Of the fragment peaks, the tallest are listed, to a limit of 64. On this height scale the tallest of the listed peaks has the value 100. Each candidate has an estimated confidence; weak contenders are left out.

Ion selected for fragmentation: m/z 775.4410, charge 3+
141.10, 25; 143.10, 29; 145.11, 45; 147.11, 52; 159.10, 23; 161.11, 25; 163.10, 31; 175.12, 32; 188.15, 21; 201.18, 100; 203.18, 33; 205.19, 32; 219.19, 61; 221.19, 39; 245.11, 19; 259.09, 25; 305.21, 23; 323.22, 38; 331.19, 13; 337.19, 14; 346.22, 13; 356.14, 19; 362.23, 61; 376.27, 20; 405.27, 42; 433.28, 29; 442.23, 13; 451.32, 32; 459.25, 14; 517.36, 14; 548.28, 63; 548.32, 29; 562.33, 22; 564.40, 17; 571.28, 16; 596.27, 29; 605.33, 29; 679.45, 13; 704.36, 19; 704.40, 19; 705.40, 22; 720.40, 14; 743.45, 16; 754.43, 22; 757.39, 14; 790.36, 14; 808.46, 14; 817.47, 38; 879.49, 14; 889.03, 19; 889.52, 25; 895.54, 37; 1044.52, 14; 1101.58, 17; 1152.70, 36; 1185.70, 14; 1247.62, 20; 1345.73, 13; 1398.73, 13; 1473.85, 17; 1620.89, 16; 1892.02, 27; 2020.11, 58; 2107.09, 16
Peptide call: (itraq8)-GAN(deam)GVIPEETRPAYLK(itraq8)
Confidence: probable
Modifications: an iTRAQ 8-plex tag on the N-terminus, deamidation on N3 and an iTRAQ 8-plex tag on K16; Precursor neutral mass: 2323.301 Da
Annotated peaks:
451.32,y(1)
564.40,y(2)
895.54,y(5)
1152.70,y(7)
754.43,y(10) 2+
889.03,y(13) 2+
1892.02,y(14)
362.23,b(1)
605.33,b(4)
704.40,b(5)
817.47,b(6)
405.27,a(2)

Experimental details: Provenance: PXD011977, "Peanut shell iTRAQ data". The sample was prepared from Arachis hypogaea. The sample: run type: fraction series; material: shell; extract: high-pH reversed-phase peptide fraction; itraq channels: mixed treatment conditions. Enzymatic digestion was performed using trypsin. Acquisition instrument: TripleTOF 5600.